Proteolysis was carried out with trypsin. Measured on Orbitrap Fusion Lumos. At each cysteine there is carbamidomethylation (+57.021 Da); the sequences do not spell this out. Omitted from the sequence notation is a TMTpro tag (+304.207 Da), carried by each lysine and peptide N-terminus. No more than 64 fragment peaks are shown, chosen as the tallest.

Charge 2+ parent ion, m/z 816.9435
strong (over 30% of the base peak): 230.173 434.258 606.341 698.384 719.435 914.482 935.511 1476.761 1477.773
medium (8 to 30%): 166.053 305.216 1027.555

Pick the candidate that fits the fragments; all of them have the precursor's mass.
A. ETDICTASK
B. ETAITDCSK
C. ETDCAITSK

B.

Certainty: 0.98
Labelled peaks:
  305.216 intact tag
  434.258 b1+
  606.341 b3+
  698.384 y3+
  719.435 b4+
  935.511 b6+
  1027.555 y6+